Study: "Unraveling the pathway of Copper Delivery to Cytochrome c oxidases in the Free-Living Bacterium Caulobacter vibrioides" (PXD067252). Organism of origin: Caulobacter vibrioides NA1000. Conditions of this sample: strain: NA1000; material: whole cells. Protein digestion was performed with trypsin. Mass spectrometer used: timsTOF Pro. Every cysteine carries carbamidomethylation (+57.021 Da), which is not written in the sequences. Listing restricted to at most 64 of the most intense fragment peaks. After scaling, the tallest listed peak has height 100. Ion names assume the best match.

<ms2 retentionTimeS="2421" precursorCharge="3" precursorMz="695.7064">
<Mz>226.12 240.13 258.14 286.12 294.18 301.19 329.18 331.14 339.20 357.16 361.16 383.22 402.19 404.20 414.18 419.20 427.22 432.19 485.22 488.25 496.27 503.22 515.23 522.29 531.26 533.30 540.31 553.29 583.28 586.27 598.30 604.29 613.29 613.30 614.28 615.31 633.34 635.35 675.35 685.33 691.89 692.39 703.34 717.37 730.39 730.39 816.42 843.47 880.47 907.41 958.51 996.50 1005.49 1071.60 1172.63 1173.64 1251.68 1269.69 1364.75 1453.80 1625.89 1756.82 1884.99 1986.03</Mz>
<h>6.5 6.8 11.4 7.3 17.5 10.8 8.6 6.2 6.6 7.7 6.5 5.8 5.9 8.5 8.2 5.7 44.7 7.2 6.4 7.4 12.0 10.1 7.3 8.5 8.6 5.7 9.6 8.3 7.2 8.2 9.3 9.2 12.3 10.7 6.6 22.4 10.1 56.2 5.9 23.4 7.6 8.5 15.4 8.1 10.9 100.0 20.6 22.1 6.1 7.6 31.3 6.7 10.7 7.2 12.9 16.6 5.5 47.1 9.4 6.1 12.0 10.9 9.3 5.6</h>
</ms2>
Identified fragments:
y2 294.18
y4 496.27
y5 633.34
y6 730.39
y7 843.47
y8 958.51
y9 1071.60
y10 1172.63
y11 1269.69
y11^2 635.35
y12^2 691.89
y13 1453.80
y15 1625.89
y18 1884.99
y19 1986.03
b3 258.14
b4 329.18
b6 531.26
b8 703.34
b9 816.42
y11-H2O 1251.68
y12-H2O 1364.75
b3-H2O 240.13
b7-H2O 614.28
b8-H2O 685.33
a4 301.19
a8 675.35
int. GAMA 331.14
int. TGAM 361.16
int. PTID 427.22
y12^2 13C 692.39
y10 13C 1173.64
Possible identities:
- VTGAMATALPTIDIPHTTFK (99%)
Modified residues: none
Chemical formula: C94H153N23O28S
Mass error: -0.1 ppm
Bond coverage: 17 of 19
From protein: M16 family peptidase (CCNA_02661, A0A0H3CB39)
Taxon: Caulobacter vibrioides